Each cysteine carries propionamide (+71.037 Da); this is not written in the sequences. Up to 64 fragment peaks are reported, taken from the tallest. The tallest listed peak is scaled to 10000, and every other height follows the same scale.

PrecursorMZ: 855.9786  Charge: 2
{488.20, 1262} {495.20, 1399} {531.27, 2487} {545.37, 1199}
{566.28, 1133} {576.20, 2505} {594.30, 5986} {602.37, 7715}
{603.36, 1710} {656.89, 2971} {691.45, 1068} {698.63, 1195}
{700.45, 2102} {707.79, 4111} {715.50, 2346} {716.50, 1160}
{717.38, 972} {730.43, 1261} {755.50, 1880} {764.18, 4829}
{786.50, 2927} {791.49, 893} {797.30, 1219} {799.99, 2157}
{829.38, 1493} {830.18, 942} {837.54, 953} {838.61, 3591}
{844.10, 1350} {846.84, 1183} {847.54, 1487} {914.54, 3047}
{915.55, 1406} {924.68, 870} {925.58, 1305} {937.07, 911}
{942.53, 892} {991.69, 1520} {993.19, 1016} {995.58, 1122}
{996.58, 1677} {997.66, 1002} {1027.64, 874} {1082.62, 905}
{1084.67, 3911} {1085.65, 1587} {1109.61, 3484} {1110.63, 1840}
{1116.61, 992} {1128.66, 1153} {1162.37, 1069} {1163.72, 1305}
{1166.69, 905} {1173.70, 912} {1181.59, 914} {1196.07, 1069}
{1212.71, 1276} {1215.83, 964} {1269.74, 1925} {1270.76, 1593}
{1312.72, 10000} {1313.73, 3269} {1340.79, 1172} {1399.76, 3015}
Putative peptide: IAGEAGQGLQAIGGLLSR (secure)
Chemical formula: C73H127N23O24; Bonds covered: 12 of 17; Neutral mass: 1709.943 Da; Residues the ladder does not order: I1-A2, G3-E4, L15-R18
Matched peaks: 602.37 y_6, 764.18 y_16 2+, 1084.67 y_11, 1109.61 b_12, 914.54 y_9, 786.50 y_8, 715.50 y_7, 1269.74 y_13, 1110.63 b_12 13C, 603.36 y_6 13C, 996.58 b_11, 1270.76 y_13 13C, 1085.65 y_11 13C, 915.55 y_9 13C, 925.58 b_10, 1212.71 y_12, 488.20 y_4, 545.37 y_5, 846.84 prec-H2O 2+, 1340.79 y_14, 716.50 y_7 13C, 997.66 b_11 13C, 1166.69 b_13, 1027.64 y_10

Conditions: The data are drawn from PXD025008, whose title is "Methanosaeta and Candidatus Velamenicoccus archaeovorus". Experimental condition: run type: fraction series; organism: Methanosaeta and Candidatus Velamenicoccus archaeovorus (enrichment culture); material: cells; medium: methanogenic medium with limonene as carbon source; extract: 10 000 S pellet (10kS cells); fraction: gel slice 04. The peptides come from proteins digested with trypsin. The instrument was LTQ Orbitrap Velos, and the fragmentation method was CID. Fragment masses are of low resolution, good to about 0.5 m/z.